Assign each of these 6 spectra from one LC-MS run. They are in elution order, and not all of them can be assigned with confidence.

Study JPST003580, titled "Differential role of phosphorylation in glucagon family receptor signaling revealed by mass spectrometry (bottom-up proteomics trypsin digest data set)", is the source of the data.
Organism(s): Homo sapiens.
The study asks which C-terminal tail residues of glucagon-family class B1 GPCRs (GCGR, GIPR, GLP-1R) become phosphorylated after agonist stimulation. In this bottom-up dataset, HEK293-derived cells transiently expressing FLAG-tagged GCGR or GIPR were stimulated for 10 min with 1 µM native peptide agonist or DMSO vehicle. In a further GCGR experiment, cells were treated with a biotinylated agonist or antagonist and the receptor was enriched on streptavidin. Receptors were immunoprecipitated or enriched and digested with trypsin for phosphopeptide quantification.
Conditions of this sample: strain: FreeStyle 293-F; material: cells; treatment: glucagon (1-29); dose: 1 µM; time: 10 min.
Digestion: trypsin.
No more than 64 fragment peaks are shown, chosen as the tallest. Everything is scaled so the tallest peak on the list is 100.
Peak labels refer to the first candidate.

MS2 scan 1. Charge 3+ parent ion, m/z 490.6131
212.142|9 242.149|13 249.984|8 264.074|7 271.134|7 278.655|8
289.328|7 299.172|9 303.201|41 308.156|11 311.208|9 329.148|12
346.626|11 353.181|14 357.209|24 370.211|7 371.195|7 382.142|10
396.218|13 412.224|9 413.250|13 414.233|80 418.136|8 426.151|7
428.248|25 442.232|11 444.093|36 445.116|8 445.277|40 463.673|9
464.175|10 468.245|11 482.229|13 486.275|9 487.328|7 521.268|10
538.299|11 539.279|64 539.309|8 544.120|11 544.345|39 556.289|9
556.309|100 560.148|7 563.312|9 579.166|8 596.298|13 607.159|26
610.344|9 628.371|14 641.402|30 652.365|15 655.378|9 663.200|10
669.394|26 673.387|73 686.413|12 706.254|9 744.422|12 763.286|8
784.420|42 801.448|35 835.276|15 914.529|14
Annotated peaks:
242.15 → internal QL
278.66 → b5++
303.20 → y2
329.15 → internal EAQ
357.21 → b3
370.21 → internal QLQ
413.25 → y3-H2O
414.23 → y3-NH3
428.25 → b4
442.23 → internal EAQL
538.30 → b5-H2O
539.28 → b5-NH3
544.35 → y4
556.31 → b5
641.40 → a6
652.37 → b6-NH3
655.38 → y5-H2O
669.39 → b6
673.39 → y5
784.42 → y6-NH3
801.45 → y6
914.53 → y7
Rank 1: KVEAQLQELQVK[Carbamidomethyl]
Certainty: tentative, 55%
Alternatives: none close
Precursor neutral mass: 1468.817 Da

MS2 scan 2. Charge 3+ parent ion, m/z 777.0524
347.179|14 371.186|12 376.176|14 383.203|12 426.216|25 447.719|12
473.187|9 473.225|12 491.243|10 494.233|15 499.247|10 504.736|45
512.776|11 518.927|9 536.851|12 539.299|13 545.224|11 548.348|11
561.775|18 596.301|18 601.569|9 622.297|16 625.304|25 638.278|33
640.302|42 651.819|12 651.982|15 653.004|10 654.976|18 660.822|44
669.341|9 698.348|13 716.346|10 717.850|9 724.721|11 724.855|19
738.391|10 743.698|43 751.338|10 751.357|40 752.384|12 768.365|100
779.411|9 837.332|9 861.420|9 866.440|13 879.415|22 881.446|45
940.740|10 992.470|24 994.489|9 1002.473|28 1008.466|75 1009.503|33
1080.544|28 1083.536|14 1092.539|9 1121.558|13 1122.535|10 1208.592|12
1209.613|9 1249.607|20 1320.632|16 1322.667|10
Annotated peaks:
376.18 → y6-NH3++
383.20 → y3
494.23 → y4-NH3
499.25 → internal QELQ
504.74 → b8++
596.30 → y10-NH3++
622.30 → y5-H2O
625.30 → b10++
638.28 → b5
640.30 → y5
651.82 → b11-H2O++
660.82 → b11++
716.35 → b12-NH3++
724.86 → b12++
751.34 → y6-NH3
751.36 → b6
768.37 → y6
861.42 → b7-H2O
879.42 → b7
881.45 → y7
992.47 → y8-NH3
1008.47 → b8
1009.50 → y8
1080.54 → y9
1083.54 → b18-NH3++
1121.56 → b9
1208.59 → y10
1249.61 → b10
1320.63 → b11
Rank 1: LHEEEIQELQAQIQEQHVQ
Certainty: confident, 99%
Alternatives: none close
Mods: none
Formula: C99H157N29O36
Share of listed intensity explained: 63%
Protein's organism: Homo sapiens
Precursor neutral mass: 2328.135 Da
Specificity: one end was not made by the enzyme

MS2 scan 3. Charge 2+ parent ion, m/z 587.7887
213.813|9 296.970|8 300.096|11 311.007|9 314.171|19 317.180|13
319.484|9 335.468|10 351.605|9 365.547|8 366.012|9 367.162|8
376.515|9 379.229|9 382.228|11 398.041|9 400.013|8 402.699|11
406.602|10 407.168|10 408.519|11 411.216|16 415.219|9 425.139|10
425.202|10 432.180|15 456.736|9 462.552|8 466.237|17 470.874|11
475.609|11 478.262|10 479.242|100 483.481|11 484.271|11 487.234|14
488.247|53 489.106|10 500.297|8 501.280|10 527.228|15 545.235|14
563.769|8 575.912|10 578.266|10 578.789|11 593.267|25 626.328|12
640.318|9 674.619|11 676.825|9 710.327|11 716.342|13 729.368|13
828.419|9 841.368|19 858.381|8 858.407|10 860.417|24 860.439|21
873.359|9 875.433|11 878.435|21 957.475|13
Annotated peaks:
314.17 → b3
317.18 → y3
425.20 → b4-H2O
545.24 → y5-NH3
578.79 → precursor-H2O++
710.33 → b7-NH3
841.37 → b8-NH3
858.41 → b8
Rank 1: LEAELGNMQGL
Certainty: doubtful, 35%
Alternatives: none close
Precursor neutral mass: 1173.563 Da

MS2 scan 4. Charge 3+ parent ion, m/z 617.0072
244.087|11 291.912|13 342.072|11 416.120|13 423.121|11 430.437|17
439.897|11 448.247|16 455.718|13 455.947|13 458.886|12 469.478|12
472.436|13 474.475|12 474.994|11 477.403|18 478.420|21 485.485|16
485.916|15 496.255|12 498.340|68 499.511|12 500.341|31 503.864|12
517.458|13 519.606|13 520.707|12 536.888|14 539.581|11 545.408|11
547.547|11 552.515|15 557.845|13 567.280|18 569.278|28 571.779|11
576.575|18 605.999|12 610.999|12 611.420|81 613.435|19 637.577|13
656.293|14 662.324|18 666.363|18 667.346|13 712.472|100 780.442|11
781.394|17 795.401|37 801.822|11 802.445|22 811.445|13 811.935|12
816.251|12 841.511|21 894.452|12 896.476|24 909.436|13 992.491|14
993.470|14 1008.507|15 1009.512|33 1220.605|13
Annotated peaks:
496.26 → b9-NH3++
498.34 → y4
569.28 → b10++
611.00 → precursor-H2O+++
611.42 → y5
666.36 → b6
667.35 → b12-H2O++
712.47 → y6
795.40 → b7
802.45 → y14-NH3++
841.51 → y7
894.45 → b8
1008.51 → b9
1220.61 → b11-H2O
Rank 1: DLPRPSEVNETILRPL
Certainty: fairly confident, 90%
Alternatives: none close
Mods: none
Formula: C81H137N23O26
Share of listed intensity explained: 38%
Protein's organism: Homo sapiens
Precursor neutral mass: 1848.000 Da
Specificity: one end was not made by the enzyme

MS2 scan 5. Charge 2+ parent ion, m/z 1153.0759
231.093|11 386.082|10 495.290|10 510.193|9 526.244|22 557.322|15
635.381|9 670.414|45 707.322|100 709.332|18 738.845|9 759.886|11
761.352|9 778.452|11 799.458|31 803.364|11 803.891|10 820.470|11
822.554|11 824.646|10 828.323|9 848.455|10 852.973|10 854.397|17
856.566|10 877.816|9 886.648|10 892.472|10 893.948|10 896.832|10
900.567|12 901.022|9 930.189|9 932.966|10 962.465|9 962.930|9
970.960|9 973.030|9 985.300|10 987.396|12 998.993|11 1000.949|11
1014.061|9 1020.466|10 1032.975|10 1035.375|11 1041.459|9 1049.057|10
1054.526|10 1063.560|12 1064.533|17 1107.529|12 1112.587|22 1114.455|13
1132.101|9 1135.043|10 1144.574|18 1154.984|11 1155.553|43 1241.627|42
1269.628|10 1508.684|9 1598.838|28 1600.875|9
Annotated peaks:
670.41 → b6
707.32 → y6
799.46 → b7
848.46 → b15++
854.40 → y7
932.97 → b17-NH3++
1064.53 → y9
1112.59 → b10
1144.57 → precursor-NH3++
1241.63 → b11
1598.84 → b14
Rank 1: KLDVTIEPSEEPLFPADELY
Certainty: fairly confident, 90%
Alternatives: none close
Mods: none
Formula: C106H161N21O36
Share of listed intensity explained: 36%
Protein's organism: Homo sapiens
Precursor neutral mass: 2304.137 Da
Specificity: one end was not made by the enzyme

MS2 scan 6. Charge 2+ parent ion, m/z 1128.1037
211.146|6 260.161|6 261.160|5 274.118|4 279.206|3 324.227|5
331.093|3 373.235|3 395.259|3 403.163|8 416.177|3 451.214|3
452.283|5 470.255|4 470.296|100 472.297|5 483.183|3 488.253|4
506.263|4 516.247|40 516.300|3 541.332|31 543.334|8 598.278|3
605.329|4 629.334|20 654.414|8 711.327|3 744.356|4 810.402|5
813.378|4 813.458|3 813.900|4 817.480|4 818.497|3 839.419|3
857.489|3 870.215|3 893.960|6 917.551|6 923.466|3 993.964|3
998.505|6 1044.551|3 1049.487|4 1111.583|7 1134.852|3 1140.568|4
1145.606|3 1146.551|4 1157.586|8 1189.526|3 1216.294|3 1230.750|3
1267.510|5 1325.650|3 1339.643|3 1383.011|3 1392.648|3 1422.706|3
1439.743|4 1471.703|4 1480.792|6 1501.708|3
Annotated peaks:
260.16 → y2
274.12 → b2
324.23 → internal LLP
403.16 → b3
452.28 → y4-H2O
470.30 → y4
488.25 → a4
516.25 → b4
541.33 → y5
629.33 → b5
654.41 → y6
817.48 → y7
1145.61 → y10
1339.64 → b12
Rank 1: IC[Carbamidomethyl]ELLPEAAINDVYLAPLLQ
Certainty: confident, 99%
Alternatives: none close
Mods: carbamidomethylation on C2
Formula: C103H167N23O31S
Share of listed intensity explained: 55%
Protein's organism: Homo sapiens
Precursor neutral mass: 2254.193 Da
Specificity: one end was not made by the enzyme